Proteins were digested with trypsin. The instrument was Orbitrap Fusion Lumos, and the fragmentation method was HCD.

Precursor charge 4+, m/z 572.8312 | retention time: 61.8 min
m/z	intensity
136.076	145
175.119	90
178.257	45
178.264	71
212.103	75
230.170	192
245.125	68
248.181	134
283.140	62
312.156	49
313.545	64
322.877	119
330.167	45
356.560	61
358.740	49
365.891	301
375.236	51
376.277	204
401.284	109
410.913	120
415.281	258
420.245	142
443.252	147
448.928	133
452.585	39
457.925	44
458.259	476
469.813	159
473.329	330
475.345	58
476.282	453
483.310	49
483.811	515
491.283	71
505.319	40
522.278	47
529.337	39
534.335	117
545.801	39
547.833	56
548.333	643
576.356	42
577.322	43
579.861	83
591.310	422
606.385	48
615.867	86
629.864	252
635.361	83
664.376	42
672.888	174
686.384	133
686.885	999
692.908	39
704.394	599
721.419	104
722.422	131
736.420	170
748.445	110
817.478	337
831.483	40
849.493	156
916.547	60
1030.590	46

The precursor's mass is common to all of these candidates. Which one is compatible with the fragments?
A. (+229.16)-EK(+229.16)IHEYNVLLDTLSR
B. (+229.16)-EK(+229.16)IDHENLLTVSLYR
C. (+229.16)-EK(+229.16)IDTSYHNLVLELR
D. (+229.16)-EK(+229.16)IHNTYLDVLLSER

Which one? A, (+229.16)-EK(+229.16)IHEYNVLLDTLSR. Count the b and y ions that match: 20 for A, 3 for B, 3 for C and 7 for D.

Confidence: high, 99%
Peak assignments:
  136.076 Imm-Y
  175.119 y1
  230.170 whole tag
  245.125 y2-NH3
  312.156 internal LDT-H2O
  322.877 b4+++
  330.167 internal LDT
  358.740 b2++
  365.891 b5+++
  375.236 y3
  415.281 b3++
  420.245 b6+++
  443.252 internal LLDT
  458.259 b7+++
  476.282 y4
  483.811 b4++
  491.283 b8+++
  548.333 b5++
  591.310 y5
  629.864 b6++
  686.384 y6-H2O
  686.885 b7++
  704.394 y6
  736.420 b8++
  817.478 y7
  916.547 y8
  1030.590 y9